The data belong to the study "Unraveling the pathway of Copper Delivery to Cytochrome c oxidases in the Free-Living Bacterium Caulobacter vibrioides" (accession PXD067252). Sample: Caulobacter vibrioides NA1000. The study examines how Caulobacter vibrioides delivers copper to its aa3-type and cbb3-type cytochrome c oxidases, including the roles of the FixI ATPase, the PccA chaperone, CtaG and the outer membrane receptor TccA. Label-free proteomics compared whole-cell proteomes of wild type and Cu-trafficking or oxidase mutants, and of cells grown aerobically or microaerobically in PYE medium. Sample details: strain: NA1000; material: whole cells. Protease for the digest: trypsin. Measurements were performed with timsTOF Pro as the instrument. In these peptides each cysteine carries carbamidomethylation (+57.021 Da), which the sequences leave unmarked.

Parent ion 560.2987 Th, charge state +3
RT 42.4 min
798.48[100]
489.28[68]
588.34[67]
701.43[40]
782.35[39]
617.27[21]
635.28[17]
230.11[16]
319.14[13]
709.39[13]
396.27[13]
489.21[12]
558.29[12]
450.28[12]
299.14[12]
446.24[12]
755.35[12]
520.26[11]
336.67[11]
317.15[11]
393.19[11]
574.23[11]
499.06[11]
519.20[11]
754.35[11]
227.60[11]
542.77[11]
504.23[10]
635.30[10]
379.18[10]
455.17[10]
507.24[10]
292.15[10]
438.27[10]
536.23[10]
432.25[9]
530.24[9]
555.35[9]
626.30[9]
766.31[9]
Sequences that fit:
1) TQSFGGGFVPLVGAVSR, almost certain
Modified residues: none
Calculated monoisotopic mass: 1677.8839 Da
Precursor mass error: -5.7 ppm
Matched intensity: 59%
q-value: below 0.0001
Species: Caulobacter vibrioides
Order taken from the database: T1-Q2, F4-G7, A14-R17
Interpreted peaks:
| m/z | ion |
|---|---|
| 432.25 | y4 |
| 489.28 | y5 |
| 588.34 | y6 |
| 701.43 | y7 |
| 798.48 | y8 |
| 230.11 | b2 |
| 317.15 | b3 |
| 635.28 | b7 |
| 782.35 | b8 |
| 299.14 | b3-H2O |
| 617.27 | b7-H2O |
| 754.35 | a8 |
| 319.14 | int. FGGG |